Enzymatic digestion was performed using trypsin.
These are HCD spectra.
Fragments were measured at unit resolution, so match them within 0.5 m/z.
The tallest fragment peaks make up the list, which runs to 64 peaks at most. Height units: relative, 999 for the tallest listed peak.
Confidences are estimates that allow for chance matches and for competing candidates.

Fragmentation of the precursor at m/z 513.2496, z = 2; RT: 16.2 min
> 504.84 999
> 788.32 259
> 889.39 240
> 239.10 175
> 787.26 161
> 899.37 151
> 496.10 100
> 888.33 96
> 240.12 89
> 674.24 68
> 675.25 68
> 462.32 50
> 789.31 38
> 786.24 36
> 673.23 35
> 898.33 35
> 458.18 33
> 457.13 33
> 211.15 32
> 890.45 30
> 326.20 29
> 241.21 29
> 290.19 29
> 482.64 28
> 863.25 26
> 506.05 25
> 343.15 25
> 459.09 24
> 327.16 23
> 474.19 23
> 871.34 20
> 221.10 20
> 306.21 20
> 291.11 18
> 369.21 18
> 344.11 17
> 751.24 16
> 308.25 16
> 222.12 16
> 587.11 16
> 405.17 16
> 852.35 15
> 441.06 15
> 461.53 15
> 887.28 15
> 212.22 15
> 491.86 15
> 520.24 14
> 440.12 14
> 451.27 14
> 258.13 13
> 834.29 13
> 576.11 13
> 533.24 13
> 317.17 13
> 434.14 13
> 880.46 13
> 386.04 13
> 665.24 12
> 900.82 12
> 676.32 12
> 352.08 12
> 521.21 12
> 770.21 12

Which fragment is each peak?
-

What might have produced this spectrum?
* RTFDTEEK (high, 90%)

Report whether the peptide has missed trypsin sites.
The enzyme failed to cut after R1, giving a count of 1.